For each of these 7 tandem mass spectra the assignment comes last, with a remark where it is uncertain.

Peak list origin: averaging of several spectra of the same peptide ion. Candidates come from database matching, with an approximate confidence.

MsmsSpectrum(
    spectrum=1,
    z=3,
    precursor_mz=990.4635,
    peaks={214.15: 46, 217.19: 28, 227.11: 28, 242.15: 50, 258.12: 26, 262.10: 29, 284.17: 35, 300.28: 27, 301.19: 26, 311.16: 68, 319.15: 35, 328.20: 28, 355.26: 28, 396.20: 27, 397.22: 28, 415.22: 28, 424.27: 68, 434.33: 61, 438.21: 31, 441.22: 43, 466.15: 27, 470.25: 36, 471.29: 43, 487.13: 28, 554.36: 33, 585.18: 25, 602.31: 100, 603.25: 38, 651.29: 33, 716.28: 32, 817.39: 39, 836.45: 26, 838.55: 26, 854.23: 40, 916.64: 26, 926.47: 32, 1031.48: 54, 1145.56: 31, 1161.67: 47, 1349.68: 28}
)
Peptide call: QQALINGEWLDANN(deam)GEAIDVTNPAN(deam)GDK
Confidence: moderate, 65%
Competing matches: QQALINGEWLDAN(deam)NGEAIDVTNPAN(deam)GDK, very low, 15%; QQALIN(deam)GEWLDANNGEAIDVTNPAN(deam)GDK, very low, 10%
Localization is not certain.
Peak assignments under the best match: {"262.10": "y2", "300.28": "a3", "311.16": "b3-NH3", "319.15": "y3", "328.20": "b3", "424.27": "b4-NH3", "434.33": "y4", "441.22": "b4", "554.36": "b5", "585.18": "y6-NH3", "602.31": "y6", "603.25": "y6 13C", "716.28": "y7", "817.39": "y8", "836.45": "b8-H2O", "916.64": "y9", "1031.48": "y10"}

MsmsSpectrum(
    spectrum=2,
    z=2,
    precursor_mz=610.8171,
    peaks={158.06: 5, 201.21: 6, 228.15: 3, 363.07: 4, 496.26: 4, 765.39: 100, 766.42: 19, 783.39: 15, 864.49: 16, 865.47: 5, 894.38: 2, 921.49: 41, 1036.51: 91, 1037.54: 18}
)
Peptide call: ALDGVSFNLER
Confidence: high, 90%
Modifications: none; Bond coverage: 4 of 10
Peak assignments: {"158.06": "y1-NH3", "765.39": "y6", "766.42": "y6 13C", "864.49": "y7", "865.47": "y7 13C", "921.49": "y8", "1036.51": "y9", "1037.54": "y9 13C"}

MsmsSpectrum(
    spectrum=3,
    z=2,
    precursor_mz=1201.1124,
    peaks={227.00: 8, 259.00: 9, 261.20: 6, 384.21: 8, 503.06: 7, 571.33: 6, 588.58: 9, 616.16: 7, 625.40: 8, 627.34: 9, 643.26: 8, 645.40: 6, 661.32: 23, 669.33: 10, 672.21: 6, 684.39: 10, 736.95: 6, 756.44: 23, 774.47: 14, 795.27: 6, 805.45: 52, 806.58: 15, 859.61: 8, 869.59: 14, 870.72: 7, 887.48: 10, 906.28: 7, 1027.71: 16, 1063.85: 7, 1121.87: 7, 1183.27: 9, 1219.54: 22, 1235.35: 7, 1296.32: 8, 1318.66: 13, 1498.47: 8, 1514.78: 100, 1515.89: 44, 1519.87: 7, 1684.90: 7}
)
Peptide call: LLMEETGIPVVVAEDPLTC(mmts)VAR
Confidence: high, 90%
Modifications: methylthio (MMTS) blocking on C19; Bond coverage: 7 of 21
Peak assignments: {"616.16": "b5", "756.44": "b7-H2O", "774.47": "b7", "805.45": "y7", "806.58": "y7 13C", "859.61": "a8", "869.59": "b8-H2O", "870.72": "b8-H2O 13C", "887.48": "b8", "1219.54": "y11", "1318.66": "y12", "1514.78": "y14", "1515.89": "y14 13C", "1684.90": "y16"}

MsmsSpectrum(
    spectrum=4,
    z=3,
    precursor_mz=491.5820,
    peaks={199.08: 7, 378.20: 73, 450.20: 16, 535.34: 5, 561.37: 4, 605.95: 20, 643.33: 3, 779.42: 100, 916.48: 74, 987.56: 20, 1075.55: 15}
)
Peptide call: MIGPSAHEVGVGYR
Confidence: low, 60%
Competing matches: none of these, low, 40%
Peak assignments: {"378.20": "y3-NH3", "450.20": "y8-NH3++ or y8-H2O++", "605.95": "y12-H2O++", "779.42": "y7", "916.48": "y8", "987.56": "y9"}

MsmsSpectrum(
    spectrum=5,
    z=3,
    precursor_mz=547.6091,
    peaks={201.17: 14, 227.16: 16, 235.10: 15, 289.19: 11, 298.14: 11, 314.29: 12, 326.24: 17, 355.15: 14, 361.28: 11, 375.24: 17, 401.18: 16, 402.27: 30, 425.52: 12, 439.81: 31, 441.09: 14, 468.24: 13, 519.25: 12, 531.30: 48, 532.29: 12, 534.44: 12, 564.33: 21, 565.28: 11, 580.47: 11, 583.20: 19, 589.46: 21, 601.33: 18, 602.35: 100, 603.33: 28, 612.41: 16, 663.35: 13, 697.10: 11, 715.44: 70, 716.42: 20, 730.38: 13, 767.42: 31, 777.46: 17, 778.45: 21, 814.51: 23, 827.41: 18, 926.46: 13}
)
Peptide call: EAN(deam)GLDPEVLAEINR
Confidence: very high, 99%
Modifications: deamidation on N3; Bond coverage: 9 of 14
Peak assignments: {"201.17": "b2", "289.19": "y2", "298.14": "b3-H2O", "355.15": "b4-H2O", "402.27": "y3", "468.24": "b5-H2O", "531.30": "y4", "532.29": "y4 13C", "583.20": "b6-H2O", "601.33": "b6", "602.35": "y5", "603.33": "y5 13C", "663.35": "y12++", "715.44": "y6", "716.42": "y6 13C", "814.51": "y7", "827.41": "b8", "926.46": "b9"}

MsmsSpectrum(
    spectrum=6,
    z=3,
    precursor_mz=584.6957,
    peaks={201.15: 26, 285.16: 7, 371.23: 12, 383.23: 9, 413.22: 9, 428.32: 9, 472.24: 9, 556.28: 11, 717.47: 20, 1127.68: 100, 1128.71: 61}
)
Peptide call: LDVALLPLLSHQL(+6)SVK
Confidence: low, 60%
Competing matches: none of these, low, 40%
Peak assignments: {"201.15": "a2", "717.47": "y6", "1127.68": "y10", "1128.71": "y10 13C"}

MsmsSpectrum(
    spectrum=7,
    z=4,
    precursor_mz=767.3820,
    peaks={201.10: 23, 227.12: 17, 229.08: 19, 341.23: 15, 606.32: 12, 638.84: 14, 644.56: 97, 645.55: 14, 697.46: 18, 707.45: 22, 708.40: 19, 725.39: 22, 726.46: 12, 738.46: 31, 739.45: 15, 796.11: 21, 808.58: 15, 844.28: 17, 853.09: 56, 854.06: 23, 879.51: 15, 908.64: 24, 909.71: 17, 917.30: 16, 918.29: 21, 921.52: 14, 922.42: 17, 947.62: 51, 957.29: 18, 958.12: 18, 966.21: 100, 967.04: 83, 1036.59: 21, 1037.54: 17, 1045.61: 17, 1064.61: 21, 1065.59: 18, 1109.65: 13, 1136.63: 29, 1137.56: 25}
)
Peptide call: EVLNRIPGVSAPENN(deam)GTGSHDLAMNFGIR
Confidence: high, 85%
Competing matches: EVLNRIPGVSAPEN(deam)NGTGSHDLAMNFGIR, very low, 15%
Localization is not certain.
Modifications: deamidation on N15; Bond coverage: 12 of 28
Peak assignments under the best match: {"201.10": "a2", "229.08": "b2", "606.32": "y5", "644.56": "y18+++", "697.46": "a6", "707.45": "b6-H2O", "725.39": "b6", "726.46": "b6 13C", "738.46": "y14++", "796.11": "y15++", "853.09": "y16++", "879.51": "b8", "917.30": "y17++", "921.52": "y8", "947.62": "b19++", "966.21": "y18++", "1036.59": "y9", "1037.54": "y9 13C", "1064.61": "b21-H2O++", "1136.63": "b11", "1137.56": "b11 13C"}

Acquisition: Species sampled: Escherichia coli. The experiment used HCD for fragmentation. Fragment tolerance: 0.5 m/z.